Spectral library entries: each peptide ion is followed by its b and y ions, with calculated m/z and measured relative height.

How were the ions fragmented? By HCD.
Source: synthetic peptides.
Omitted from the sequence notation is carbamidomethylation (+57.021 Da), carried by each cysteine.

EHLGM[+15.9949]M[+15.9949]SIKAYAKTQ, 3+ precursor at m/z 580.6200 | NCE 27
147.0764: 39 y1
248.1241: 36 y2
267.1088: 100 b2
376.2191: 9 y3
380.1928: 42 b3
405.2294: 14 y7²⁺
409.6622: 2 b7²⁺
437.2143: 2 b4
447.2562: 12 y4
461.7715: 4 y8²⁺
505.2875: 2 y9²⁺
565.7703: 5 b10²⁺
578.8052: 7 y10²⁺
584.2497: 2 b5
610.3195: 18 y5
647.3019: 2 b11²⁺
652.3229: 6 y11²⁺
680.8336: 86 y12²⁺
682.8205: 6 b12²⁺
731.2851: 1 b6
737.3756: 94 y13²⁺
746.8680: 8 b13²⁺
797.3918: 6 b14²⁺
809.4516: 16 y7
818.3171: 4 b7
931.4012: 5 b8
1009.5677: 1 y9

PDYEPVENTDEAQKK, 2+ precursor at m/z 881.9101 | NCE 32
147.1128: 6 y1
213.0870: 71 b2
275.2078: 11 y2
376.1503: 60 b3
403.2664: 6 y3
474.3035: 10 y4
505.1929: 59 b4
602.2457: 6 b5
603.3461: 14 y5
629.8173: 28 y11²⁺
694.3386: 4 y12²⁺
701.3141: 6 b6
718.3730: 5 y6
819.4207: 6 y7
830.3567: 4 b7
933.4636: 16 y8
1062.5062: 21 y9
1161.5746: 7 y10
1258.6273: 100 y11
1387.6699: 7 y12

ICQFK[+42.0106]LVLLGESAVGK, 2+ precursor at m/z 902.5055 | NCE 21
147.1128: 2 y1
204.1343: 37 y2
274.1220: 21 b2
303.2027: 10 y3
374.2398: 8 y4
402.1806: 22 b3
461.2718: 12 y5
549.2490: 15 b4
590.3144: 11 y6
647.3359: 100 y7
719.3545: 36 b5
760.4199: 47 y8
765.9481: 39 y14²⁺
800.9420: 2 b14²⁺
832.4386: 38 b6
845.9634: 26 y15²⁺
873.5040: 67 y9
931.5070: 52 b7
972.5724: 54 y10
1044.5911: 46 b8
1085.6565: 53 y11
1157.6752: 53 b9
1214.6965: 8 b10
1255.7620: 24 y12
1343.7391: 7 b11
1402.8304: 27 y13
1430.7712: 4 b12
1501.8083: 2 b13
1530.8890: 21 y14
1600.8767: 18 b14
1657.8982: 2 b15

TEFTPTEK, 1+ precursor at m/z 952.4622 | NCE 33
147.1128: 3 y1
231.0975: 25 b2
276.1554: 12 y2
377.2031: 11 y3
378.1660: 13 b3
474.2558: 100 y4
479.2137: 8 b4
575.3035: 15 y5
576.2664: 1 b5
677.3141: 1 b6
722.3719: 10 y6
806.3567: 2 b7

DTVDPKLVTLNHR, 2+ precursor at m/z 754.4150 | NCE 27
175.1190: 6 y1
217.0819: 6 b2
431.1772: 6 b4
539.3300: 100 y9²⁺
596.8435: 6 y10²⁺
640.3525: 12 y5
646.3777: 3 y11²⁺
696.9016: 12 y12²⁺
739.4210: 15 y6
769.4091: 3 b7
852.5050: 12 y7
1077.6527: 15 y9
1192.6797: 3 y10

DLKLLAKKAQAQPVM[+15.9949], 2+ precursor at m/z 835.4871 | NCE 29
166.0532: 18 y1
229.1183: 1 b2
265.1216: 6 y2
357.2133: 6 b3
362.1744: 100 y3
470.2973: 19 b4
490.2330: 5 y4
561.2701: 3 y5
583.3813: 14 b5
654.4185: 10 b6
654.9036: 21 b12²⁺
657.3841: 2 y12²⁺
689.3287: 2 y6
703.4299: 13 b13²⁺
721.4316: 6 y13²⁺
752.9641: 44 b14²⁺
760.3658: 3 y7
777.9736: 6 y14²⁺
782.5134: 5 b7
888.4608: 7 y8
910.6084: 5 b8
981.6455: 5 b9
1016.5557: 8 y9
1087.5929: 10 y10
1109.7041: 7 b10
1180.7412: 8 b11
1200.6769: 7 y11
1308.7998: 45 b12
1313.7610: 4 y12

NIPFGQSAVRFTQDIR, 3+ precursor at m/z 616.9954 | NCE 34
175.1190: 11 y1
228.1343: 8 b2
288.2030: 93 y2
553.3093: 1 y9²⁺
596.8253: 3 y10²⁺
660.8546: 2 y11²⁺
689.3653: 34 y12²⁺
762.8995: 33 y13²⁺
779.4046: 3 y6
811.4259: 100 y14²⁺

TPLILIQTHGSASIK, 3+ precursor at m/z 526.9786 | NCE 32
147.1128: 53 y1
199.1077: 35 b2
260.1969: 14 y2
312.1918: 39 b3
347.2289: 6 y3
350.1928: 7 y7²⁺
400.7167: 7 y8²⁺
418.2660: 6 y4
425.2758: 14 b4
464.7460: 15 y9²⁺
521.2880: 62 y10²⁺
562.3195: 40 y6
577.8300: 100 y11²⁺
634.3721: 96 y12²⁺
690.9141: 48 y13²⁺
699.3784: 37 y7
739.4405: 7 y14²⁺
800.4261: 52 y8
928.4847: 44 y9
1041.5687: 27 y10
1154.6528: 23 y11

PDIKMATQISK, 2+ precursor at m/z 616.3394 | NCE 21
147.1128: 6 y1
213.0870: 22 b2
234.1448: 18 y2
326.1711: 21 b3
347.2289: 3 y3
453.7575: 3 y8²⁺
454.2660: 13 b4
475.2875: 2 y4
510.2995: 100 y9²⁺
567.8130: 11 y10²⁺
576.3351: 7 y5
585.3065: 9 b5
647.3723: 15 y6
778.4128: 32 y7
906.5077: 24 y8
998.5339: 12 b9
1019.5918: 11 y9
1085.5659: 3 b10

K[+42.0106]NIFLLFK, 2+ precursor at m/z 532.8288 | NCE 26
147.1128: 38 y1
285.1557: 86 b2
294.1812: 67 y2
398.2398: 45 b3
407.2653: 41 y3
520.3494: 29 y4
545.3082: 14 b4
658.3923: 18 b5
667.4178: 83 y5
771.4763: 17 b6
780.5018: 100 y6
894.5447: 60 y7
918.5447: 7 b7

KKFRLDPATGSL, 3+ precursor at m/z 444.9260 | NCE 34
129.1022: 58 b2²⁺
132.1019: 100 y1
219.1339: 37 y2
257.1972: 4 b2
276.1554: 1 y3
394.7425: 43 b6²⁺
443.2689: 12 b7²⁺
478.7874: 38 b8²⁺
529.3113: 20 b9²⁺
557.8220: 29 b10²⁺
601.3380: 16 b11²⁺
788.4777: 63 b6
885.5305: 3 b7
956.5676: 9 b8
1114.6367: 3 b10

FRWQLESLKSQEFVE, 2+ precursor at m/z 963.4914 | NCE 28
304.1768: 17 b2
618.3147: 17 b4
702.3751: 25 b11²⁺
731.3987: 25 b5
766.8964: 50 b12²⁺
840.4307: 58 b13²⁺
860.4413: 50 b6
866.4254: 17 y7
889.9648: 100 b14²⁺
947.4734: 17 b7
1060.5575: 75 b8
1066.5415: 8 y9
1188.6523: 58 b9
1275.6844: 8 b10
1403.7430: 8 b11

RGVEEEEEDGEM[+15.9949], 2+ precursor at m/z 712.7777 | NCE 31
166.0532: 100 y1
295.0958: 7 y2
352.1173: 15 y3
442.2408: 12 b4
467.1442: 9 y4
537.2227: 4 b9²⁺
571.2834: 17 b5
700.3260: 17 b6
829.3687: 25 b7
958.4113: 30 b8
1073.4382: 43 b9
1130.4596: 24 b10
1259.5022: 61 b11